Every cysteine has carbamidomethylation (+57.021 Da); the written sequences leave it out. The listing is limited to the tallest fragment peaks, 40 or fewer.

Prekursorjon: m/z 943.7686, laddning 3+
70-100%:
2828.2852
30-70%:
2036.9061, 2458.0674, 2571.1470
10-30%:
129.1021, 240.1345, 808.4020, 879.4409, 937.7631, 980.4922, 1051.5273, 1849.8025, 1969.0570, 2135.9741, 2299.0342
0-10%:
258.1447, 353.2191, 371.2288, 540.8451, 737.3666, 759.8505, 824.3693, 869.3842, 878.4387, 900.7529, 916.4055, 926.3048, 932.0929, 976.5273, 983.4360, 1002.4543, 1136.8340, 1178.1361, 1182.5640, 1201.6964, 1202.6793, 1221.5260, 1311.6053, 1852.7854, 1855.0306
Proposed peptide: EKLCYVALDFEQEMATAASSSSLEK + a sodium ion in place of a proton (+21.982 Da) (site open)
Match probability: 0.90
Next best: nothing close
Observed mass: 2828.284 Da
Ions assigned:
y1-H2O 129.1021
b2-H2O 240.1345
b2 258.1447
b3-H2O 353.2191
b3 371.2288
y7 737.3666
b12^2+ 759.8505
y8 808.4020
b13^2+ 824.3693
y16^2+ 869.3842
y9 879.4409
y24^3+ 900.7529
b15-H2O^2+ 916.4055
precursor-H2O^3+ 937.7631
y10 980.4922
y18^2+ 983.4360
b17-H2O^2+ 1002.4543
y11 1051.5273
y12 1182.5640
y22-NH3^2+ 1221.5260
y13 1311.6053
b15 1849.8025
y17 1852.7854
y19 2036.9061
y20 2135.9741
y21 2299.0342

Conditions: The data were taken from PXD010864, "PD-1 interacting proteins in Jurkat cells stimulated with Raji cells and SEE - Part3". Sample source (organism): Homo sapiens. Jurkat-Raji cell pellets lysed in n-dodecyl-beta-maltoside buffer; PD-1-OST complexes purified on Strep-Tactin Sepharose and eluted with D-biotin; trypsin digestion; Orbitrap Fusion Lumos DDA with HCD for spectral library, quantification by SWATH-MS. Recorded for this sample: strain: Jurkat T cells with Raji B cells; material: cell lysate; extract: Strep-Tactin affinity purification of PD-1 complexes. Protease: trypsin. The instrument in this experiment was Orbitrap Fusion Lumos. Where isotope peaks gave a fragment's charge, it was converted to its singly charged m/z.